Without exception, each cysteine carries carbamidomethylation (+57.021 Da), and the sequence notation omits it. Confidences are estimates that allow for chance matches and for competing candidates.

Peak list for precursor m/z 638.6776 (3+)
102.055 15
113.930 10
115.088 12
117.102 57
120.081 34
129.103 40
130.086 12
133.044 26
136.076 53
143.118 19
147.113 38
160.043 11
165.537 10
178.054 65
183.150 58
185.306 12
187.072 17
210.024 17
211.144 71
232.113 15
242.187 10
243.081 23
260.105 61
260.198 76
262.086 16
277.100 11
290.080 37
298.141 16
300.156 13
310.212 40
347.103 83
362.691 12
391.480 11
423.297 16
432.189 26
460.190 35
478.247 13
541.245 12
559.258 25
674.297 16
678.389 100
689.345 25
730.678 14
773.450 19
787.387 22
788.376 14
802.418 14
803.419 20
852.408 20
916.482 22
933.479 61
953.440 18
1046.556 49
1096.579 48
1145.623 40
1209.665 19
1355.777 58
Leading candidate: VCEGIPIVLCGNKVDIK
Chance of being right: 99%
Modified residues: only the fixed ones
Molecular formula: C83H144N22O25S2
Monoisotopic mass: 1913.0114 Da
Cleavages seen: 8 of 16
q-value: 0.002
Order taken from the database: V1-C2, E3-I5, P6-I7, G11-D15
Fragment assignments:
m/z 147.113: y1
m/z 260.198: y2
m/z 773.450: y7
m/z 933.479: y8
m/z 1046.556: y9
m/z 1145.623: y10
m/z 1355.777: y12
m/z 678.389: y12++
m/z 260.105: b2
m/z 559.258: b5
m/z 129.103: y1-H2O
m/z 130.086: y1-NH3
m/z 242.187: y2-H2O
m/z 541.245: b5-H2O
m/z 232.113: a2
m/z 300.156: internal-EGI
m/z 310.212: internal-PIV
m/z 347.103: internal-CEG
m/z 423.297: internal-IPIV
m/z 102.055: imm. E
m/z 133.044: imm. C(cam)

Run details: Protein digestion was performed with trypsin. MS2 spectra: HCD, acquired on Q Exactive.